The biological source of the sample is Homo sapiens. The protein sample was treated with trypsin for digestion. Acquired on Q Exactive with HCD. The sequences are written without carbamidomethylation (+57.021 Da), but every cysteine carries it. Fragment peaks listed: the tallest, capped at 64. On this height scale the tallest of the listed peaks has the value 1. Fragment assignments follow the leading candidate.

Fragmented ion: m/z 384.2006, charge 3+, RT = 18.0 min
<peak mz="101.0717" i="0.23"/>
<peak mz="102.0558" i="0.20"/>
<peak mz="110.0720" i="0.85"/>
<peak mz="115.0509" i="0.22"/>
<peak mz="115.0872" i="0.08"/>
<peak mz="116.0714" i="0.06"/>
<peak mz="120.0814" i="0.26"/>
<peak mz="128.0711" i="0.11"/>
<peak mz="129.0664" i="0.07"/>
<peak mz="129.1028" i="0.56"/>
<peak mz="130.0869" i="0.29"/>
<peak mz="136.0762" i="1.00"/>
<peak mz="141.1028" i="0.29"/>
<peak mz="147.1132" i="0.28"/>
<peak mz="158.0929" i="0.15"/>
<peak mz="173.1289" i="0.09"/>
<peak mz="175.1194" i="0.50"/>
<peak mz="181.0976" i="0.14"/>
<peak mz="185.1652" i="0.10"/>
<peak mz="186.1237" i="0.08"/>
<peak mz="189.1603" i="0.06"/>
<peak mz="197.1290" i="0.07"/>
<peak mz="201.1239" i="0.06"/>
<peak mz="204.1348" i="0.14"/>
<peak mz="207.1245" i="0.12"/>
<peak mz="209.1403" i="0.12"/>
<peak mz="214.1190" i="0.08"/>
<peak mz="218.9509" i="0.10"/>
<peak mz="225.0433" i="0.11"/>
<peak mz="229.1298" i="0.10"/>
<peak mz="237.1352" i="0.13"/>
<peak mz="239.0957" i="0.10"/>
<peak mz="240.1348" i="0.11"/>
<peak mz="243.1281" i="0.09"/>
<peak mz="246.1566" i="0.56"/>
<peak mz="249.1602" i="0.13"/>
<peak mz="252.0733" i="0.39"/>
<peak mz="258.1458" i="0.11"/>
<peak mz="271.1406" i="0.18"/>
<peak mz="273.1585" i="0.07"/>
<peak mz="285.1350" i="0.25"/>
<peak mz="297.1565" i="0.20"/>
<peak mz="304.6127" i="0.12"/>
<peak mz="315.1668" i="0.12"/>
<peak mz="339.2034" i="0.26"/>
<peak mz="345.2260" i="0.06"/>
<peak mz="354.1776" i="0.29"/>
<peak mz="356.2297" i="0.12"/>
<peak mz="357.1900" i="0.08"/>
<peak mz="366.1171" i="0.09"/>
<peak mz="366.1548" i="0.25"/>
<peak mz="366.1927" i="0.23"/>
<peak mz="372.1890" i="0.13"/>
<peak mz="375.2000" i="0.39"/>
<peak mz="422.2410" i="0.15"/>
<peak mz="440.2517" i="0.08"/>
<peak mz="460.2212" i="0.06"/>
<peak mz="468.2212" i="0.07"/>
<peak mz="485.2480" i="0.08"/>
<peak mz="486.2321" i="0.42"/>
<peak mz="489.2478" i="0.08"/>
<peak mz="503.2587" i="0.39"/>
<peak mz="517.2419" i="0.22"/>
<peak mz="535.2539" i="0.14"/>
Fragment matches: y1 (175.1194); y2 (246.1566); y3 (375.2000); y4 (503.2587); b2 (372.1890); b3 (535.2539); y1-NH3 (158.0929); y2-NH3 (229.1298); y3-H2O (357.1900); y4-H2O (485.2480); y4-NH3 (486.2321); y4-H2O^2 (243.1281); b2-H2O (354.1776); b3-H2O (517.2419); a1 (102.0558); imm Q (101.0717); imm Y (136.0762)
Proposed peptides: {"EK(+114.04)YIQEAR": "99%"}
PTMs: a diglycine remnant of ubiquitin on K2
Elemental formula: C49H79N15O17
Calculated mass: 1149.5778 Da
Precursor mass error: +1.9 ppm
Intensity explained: 39%
Bonds covered: 6 of 7
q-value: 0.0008
Protein match: DENN domain-containing protein 5A (DENND5A, Q6IQ26)
Residues: 717-724
Residues the ladder does not order: E1-K2